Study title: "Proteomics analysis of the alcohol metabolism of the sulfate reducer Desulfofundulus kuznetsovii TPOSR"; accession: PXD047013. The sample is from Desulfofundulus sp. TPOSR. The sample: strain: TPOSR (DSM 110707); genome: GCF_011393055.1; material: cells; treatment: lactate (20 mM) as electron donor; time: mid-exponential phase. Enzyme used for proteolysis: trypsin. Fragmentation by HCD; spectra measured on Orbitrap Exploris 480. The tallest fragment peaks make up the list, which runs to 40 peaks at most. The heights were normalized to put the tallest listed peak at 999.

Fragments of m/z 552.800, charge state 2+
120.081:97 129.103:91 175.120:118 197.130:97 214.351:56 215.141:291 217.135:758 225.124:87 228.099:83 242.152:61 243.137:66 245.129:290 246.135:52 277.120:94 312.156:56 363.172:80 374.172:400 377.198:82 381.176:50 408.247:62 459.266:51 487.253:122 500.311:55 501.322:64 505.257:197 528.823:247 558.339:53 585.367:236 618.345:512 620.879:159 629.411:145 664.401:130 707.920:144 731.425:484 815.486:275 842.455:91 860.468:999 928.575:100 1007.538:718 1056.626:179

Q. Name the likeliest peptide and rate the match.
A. PFEIIQAMR, high, 99%

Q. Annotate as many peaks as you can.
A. immonium F = 120.081, y_1 = 175.120, a_2 = 217.135, int IQ = 242.152, b_2 = 245.129, int FE = 277.120, b_3 = 374.172, y_3 = 377.198, b_4 = 487.253, y_4 = 505.257, y_5 = 618.345, y_6 = 731.425, y_7-H2O = 842.455, y_7 = 860.468, y_8 = 1007.538

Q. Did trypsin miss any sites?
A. No.

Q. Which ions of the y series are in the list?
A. y1, y3, y4, y5, y6, y7 and y8.

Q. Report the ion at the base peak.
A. The signal at m/z 860.468 is annotated y_7: the last 7 residues (EIIQAMR), charge 1+.